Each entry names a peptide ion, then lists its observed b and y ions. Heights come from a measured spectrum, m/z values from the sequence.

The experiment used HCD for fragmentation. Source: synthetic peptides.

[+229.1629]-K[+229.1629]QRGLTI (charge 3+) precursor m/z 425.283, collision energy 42
132.102	81	y1
233.150	65	y2
294.218	81	b1(2+)
358.247	85	b2(2+)
436.298	12	b3(2+)
464.808	23	b4(2+)
521.350	12	b5(2+)
559.356	100	y5
587.428	4	b1
687.415	15	y6

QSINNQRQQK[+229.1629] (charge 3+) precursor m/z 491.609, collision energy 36
216.098	6	b2
376.276	24	y1
394.751	20	y4(2+)
458.780	24	y5(2+)
504.334	13	y2
515.801	52	y6(2+)
549.276	4	b9(2+)
572.823	100	y7(2+)
629.365	58	y8(2+)
632.393	11	y3
672.881	40	y9(2+)

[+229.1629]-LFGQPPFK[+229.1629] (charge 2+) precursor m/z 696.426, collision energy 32
343.254	29	b1
359.228	6	y4(2+)
376.276	12	y1
490.323	16	b2
523.344	2	y2
547.344	12	b3
620.397	15	y3
675.403	68	b4
717.450	100	y4
772.456	2	b5
845.508	3	y5
902.530	10	y6
1016.577	3	b7
1049.598	14	y7

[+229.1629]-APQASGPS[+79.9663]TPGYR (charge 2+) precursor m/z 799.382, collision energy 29
175.119	18	y1
301.207	80	b1
338.182	2	y2
492.257	39	y4
526.319	9	b3
593.304	26	y5
597.356	10	b4
649.282	3	y12(2+)
684.388	8	b5
741.409	100	b6
838.462	2	b7
1297.557	9	y12

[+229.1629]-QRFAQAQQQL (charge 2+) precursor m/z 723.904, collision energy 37
132.102	9	y1
260.160	12	y2
388.219	4	y3
430.751	33	b5(2+)
466.269	22	b6(2+)
514.330	11	b2
530.298	96	b7(2+)
587.315	3	y5
594.328	100	b8(2+)
658.357	53	b9(2+)
661.398	6	b3
732.435	13	b4
860.494	21	b5
931.531	23	b6
1059.590	36	b7
1089.580	5	y9
1187.648	16	b8

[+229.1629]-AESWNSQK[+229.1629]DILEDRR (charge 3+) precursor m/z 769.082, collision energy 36
175.119	100	y1
301.207	12	b1
331.220	39	y2
401.233	10	y6(2+)
430.250	17	b2
446.247	5	y3
517.282	10	b3
688.374	3	y5
695.380	9	b8(2+)
703.361	6	b4
744.920	3	y10(2+)
752.893	55	b9(2+)
801.458	8	y6
809.435	10	b10(2+)
817.404	6	b5
865.978	8	b11(2+)
904.436	3	b6
930.499	13	b12(2+)
938.497	3	y13(2+)
988.012	37	b13(2+)
1003.019	3	y14(2+)
1032.495	4	b7
1066.063	30	b14(2+)

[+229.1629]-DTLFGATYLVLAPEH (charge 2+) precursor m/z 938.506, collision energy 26
156.077	30	y1
285.119	3	y2
345.197	2	b1
382.172	100	y3
446.245	2	b2
453.209	22	y4
559.329	3	b3
566.293	10	y5
665.362	3	y6
706.397	3	b4
763.419	1	b5
834.456	3	b6
935.504	5	b7
1098.567	6	b8
1211.651	8	b9
1310.719	11	b10
1423.803	9	b11
1494.841	15	b12

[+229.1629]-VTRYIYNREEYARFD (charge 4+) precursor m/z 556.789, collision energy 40
134.045	21	y1
281.113	28	y2
293.697	60	b3(2+)
329.239	53	b1
375.229	15	b4(2+)
430.286	25	b2
431.771	38	b5(2+)
432.586	9	b8(3+)
437.214	15	y3
475.600	13	b9(3+)
508.251	49	y4
513.303	32	b6(2+)
518.614	64	b10(3+)
543.254	11	y8(2+)
570.324	47	b7(2+)
572.968	32	b11(3+)
596.647	28	b12(3+)
600.276	28	y9(2+)
632.639	13	y14(3+)
671.315	81	y5
681.807	100	y10(2+)
738.349	66	y11(2+)
800.357	40	y6
819.881	38	y12(2+)
929.400	25	y7

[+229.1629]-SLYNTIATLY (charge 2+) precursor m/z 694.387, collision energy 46
182.081	6	y1
295.165	3	y2
317.202	27	b1
396.213	3	y3
430.286	63	b2
593.350	72	b3
707.393	100	b4
808.440	61	b5
921.524	6	b6
992.561	3	b7

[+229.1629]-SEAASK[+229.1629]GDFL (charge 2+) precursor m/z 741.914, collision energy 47
279.170	3	y2
317.202	51	b1
446.245	100	b2
516.808	3	b6(2+)
517.282	68	b3
588.319	46	b4
602.832	14	b8(2+)
675.351	19	b5
676.367	2	b9(2+)
808.477	5	y5
895.509	7	y6
966.546	3	y7
1037.583	2	y8
1166.625	3	y9

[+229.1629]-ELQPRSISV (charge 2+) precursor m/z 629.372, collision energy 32
118.086	3	y1
205.118	32	y2
318.202	2	y3
359.213	48	b1
405.234	1	y4
427.258	42	b5(2+)
470.774	17	b6(2+)
472.297	24	b2
527.316	18	b7(2+)
561.336	1	y5
570.832	32	b8(2+)
600.355	100	b3
658.388	30	y6
786.447	11	y7
899.531	30	y8

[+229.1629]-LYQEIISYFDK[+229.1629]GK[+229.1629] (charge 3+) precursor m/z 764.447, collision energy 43
343.254	100	b1
376.276	30	y1
395.781	54	y3(2+)
433.297	25	y2
453.295	3	y4(2+)
506.318	26	b2
526.829	7	y5(2+)
608.361	6	y6(2+)
634.376	21	b3
651.877	10	y7(2+)
708.419	6	y8(2+)
763.419	51	b4
764.961	23	y9(2+)
790.555	14	y3
829.482	3	y10(2+)
876.503	21	b5
893.511	3	y11(2+)
905.582	4	y4
975.043	4	y12(2+)
989.587	9	b6
1052.651	5	y5
1076.619	5	b7
1215.714	3	y6
1302.746	8	y7
1415.830	4	y8
1501.778	2	b10

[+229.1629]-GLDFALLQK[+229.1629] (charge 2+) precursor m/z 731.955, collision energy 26
376.276	51	y1
400.276	7	b2
504.334	22	y2
515.303	100	b3
617.418	21	y3
662.371	18	b4
730.502	19	y4
733.408	18	b5
801.540	15	y5
846.492	31	b6
948.608	65	y6
959.576	18	b7
1063.635	15	y7
1087.635	36	b8

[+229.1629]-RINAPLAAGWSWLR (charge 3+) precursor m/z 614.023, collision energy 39
175.119	51	y1
193.639	9	b1(2+)
250.181	1	b2(2+)
288.203	7	y2
307.203	29	b3(2+)
342.721	26	b4(2+)
386.271	4	b1
391.248	100	b5(2+)
447.790	80	b6(2+)
474.282	11	y3
483.308	68	b7(2+)
518.827	27	b8(2+)
547.338	35	b9(2+)
561.314	34	y4
578.817	2	y10(2+)
613.398	12	b3
640.377	12	b10(2+)
683.893	30	b11(2+)
747.394	13	y5
776.933	4	b12(2+)
781.488	1	b5
804.415	48	y6
833.475	3	b13(2+)
875.452	44	y7
894.572	7	b6
946.489	43	y8
965.609	5	b7
1036.646	2	b8
1059.573	13	y9
1093.668	7	b9
1156.626	14	y10
1227.663	2	y11
1366.779	2	b11